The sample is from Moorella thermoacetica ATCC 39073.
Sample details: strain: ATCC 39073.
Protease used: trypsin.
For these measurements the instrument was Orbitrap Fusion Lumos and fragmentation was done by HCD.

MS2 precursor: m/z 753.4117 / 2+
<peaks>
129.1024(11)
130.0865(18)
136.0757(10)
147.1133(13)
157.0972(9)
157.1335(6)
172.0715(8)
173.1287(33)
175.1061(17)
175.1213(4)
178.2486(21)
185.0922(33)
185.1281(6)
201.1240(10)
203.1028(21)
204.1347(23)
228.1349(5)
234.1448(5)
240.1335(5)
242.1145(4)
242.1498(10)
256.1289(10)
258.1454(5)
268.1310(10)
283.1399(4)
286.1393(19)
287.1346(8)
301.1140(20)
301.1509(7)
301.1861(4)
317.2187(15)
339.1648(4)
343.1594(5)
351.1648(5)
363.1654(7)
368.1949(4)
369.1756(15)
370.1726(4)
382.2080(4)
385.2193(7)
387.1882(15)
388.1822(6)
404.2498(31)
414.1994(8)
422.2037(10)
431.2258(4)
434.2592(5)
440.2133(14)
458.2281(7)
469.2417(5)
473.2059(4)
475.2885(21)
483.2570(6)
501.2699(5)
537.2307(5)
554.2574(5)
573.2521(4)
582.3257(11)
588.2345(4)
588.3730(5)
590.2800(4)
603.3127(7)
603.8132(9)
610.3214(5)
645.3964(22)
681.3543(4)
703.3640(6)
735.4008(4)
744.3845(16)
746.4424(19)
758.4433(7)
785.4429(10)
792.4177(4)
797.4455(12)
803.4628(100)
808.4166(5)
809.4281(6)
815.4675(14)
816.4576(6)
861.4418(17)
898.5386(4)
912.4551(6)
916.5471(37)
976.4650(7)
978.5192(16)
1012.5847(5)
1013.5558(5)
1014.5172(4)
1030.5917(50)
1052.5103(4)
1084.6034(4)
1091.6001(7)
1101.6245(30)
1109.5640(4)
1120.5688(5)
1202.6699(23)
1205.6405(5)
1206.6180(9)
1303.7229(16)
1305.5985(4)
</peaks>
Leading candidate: TTTTANLGTGLASLGK, confident
Modified residues: none | Chemical formula: C63H112N18O24 | Calculated monoisotopic mass: 1504.8097 Da | Precursor error: -0.6 ppm | Explained intensity: 60% | Backbone bonds with an ion: 14 of 15 | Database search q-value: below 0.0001 | Precursor neutral mass: 1504.809 Da
Peak labels: 129.1024 [y1-H2O], 130.0865 [y1-NH3], 147.1133 [y1], 157.1335 [internal LA-CO], 173.1287 [internal SL-CO], 175.1061 [a2], 185.0922 [b2-H2O], 185.1281 [internal LA], 201.1240 [internal SL], 203.1028 [b2], 204.1347 [y2], 228.1349 [internal NL], 240.1335 [internal SLG-H2O], 242.1498 [internal GLA], 258.1454 [internal SLG], 286.1393 [b3-H2O], 287.1346 [internal TAN], 317.2187 [y3], 387.1882 [b4-H2O], 388.1822 [internal TTAN], 404.2498 [y4], 458.2281 [b5-H2O], 475.2885 [y5], 573.2521 [b6-NH3], 588.3730 [y6], 590.2800 [b6], 645.3964 [y7], 703.3640 [b7], 746.4424 [y8], 803.4628 [y9], 898.5386 [y10-H2O], 916.5471 [y10], 1012.5847 [y11-H2O], 1013.5558 [y11-NH3], 1014.5172 [b11-NH3], 1030.5917 [y11], 1084.6034 [y12-NH3], 1101.6245 [y12], 1202.6699 [y13], 1303.7229 [y14]